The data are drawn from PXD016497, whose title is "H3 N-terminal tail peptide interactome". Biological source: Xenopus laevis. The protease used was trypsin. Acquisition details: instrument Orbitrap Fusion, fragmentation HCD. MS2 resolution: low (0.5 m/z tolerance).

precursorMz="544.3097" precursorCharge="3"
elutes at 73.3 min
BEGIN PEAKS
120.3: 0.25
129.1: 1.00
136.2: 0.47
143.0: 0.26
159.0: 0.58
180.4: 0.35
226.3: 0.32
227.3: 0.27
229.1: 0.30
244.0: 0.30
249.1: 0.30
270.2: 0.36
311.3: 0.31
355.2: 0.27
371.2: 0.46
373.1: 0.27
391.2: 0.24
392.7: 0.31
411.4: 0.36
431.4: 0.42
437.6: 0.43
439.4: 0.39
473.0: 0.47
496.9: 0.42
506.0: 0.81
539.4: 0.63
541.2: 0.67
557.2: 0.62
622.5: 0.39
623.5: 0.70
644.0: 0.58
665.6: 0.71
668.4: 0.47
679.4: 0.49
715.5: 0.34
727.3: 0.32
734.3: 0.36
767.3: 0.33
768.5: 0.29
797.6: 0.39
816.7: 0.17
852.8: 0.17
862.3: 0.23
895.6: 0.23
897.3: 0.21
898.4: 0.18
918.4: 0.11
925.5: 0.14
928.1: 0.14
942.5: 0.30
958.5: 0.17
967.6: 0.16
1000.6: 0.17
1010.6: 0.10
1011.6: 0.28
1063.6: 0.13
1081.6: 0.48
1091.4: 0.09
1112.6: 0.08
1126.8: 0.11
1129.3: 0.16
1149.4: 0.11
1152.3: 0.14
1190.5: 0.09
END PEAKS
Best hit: RLTPAEVKDYLAAIA - 99%
Modified residues: none; Formula: C74H123N19O22; Mass error: -1.1 ppm; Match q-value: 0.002; Protein: Proteasome subunit alpha type-2 (psma2, P24495); Residues: 220-234; Residues the ladder does not order: R1-L2, P4-A5, Y10-L11, A13-A15
Labelled peaks:
BEGIN PEAKS
120.3: 0.25 [n/a]
129.1: 1.00 [a1]
136.2: 0.47 [immonium Y]
143.0: 0.26 [n/a]
159.0: 0.58 [n/a]
180.4: 0.35 [n/a]
226.3: 0.32 [n/a]
227.3: 0.27 [n/a]
229.1: 0.30 [n/a]
244.0: 0.30 [n/a]
249.1: 0.30 [n/a]
270.2: 0.36 [b2]
311.3: 0.31 [n/a]
355.2: 0.27 [n/a]
371.2: 0.46 [b3]
373.1: 0.27 [n/a]
391.2: 0.24 [n/a]
392.7: 0.31 [n/a]
411.4: 0.36 [n/a]
431.4: 0.42 [n/a]
437.6: 0.43 [n/a]
439.4: 0.39 [n/a]
473.0: 0.47 [n/a]
496.9: 0.42 [n/a]
506.0: 0.81 [b9++]
539.4: 0.63 [b5]
541.2: 0.67 [n/a]
557.2: 0.62 [n/a]
622.5: 0.39 [n/a]
623.5: 0.70 [n/a]
644.0: 0.58 [b11++]
665.6: 0.71 [n/a]
668.4: 0.47 [b6]
679.4: 0.49 [b12++]
715.5: 0.34 [n/a]
727.3: 0.32 [n/a]
734.3: 0.36 [n/a]
767.3: 0.33 [b7]
768.5: 0.29 [n/a]
797.6: 0.39 [n/a]
816.7: 0.17 [n/a]
852.8: 0.17 [n/a]
862.3: 0.23 [n/a]
895.6: 0.23 [b8]
897.3: 0.21 [n/a]
898.4: 0.18 [n/a]
918.4: 0.11 [n/a]
925.5: 0.14 [n/a]
928.1: 0.14 [n/a]
942.5: 0.30 [n/a]
958.5: 0.17 [n/a]
967.6: 0.16 [n/a]
1000.6: 0.17 [n/a]
1010.6: 0.10 [b9]
1011.6: 0.28 [n/a]
1063.6: 0.13 [n/a]
1081.6: 0.48 [n/a]
1091.4: 0.09 [n/a]
1112.6: 0.08 [n/a]
1126.8: 0.11 [n/a]
1129.3: 0.16 [n/a]
1149.4: 0.11 [n/a]
1152.3: 0.14 [n/a]
1190.5: 0.09 [n/a]
END PEAKS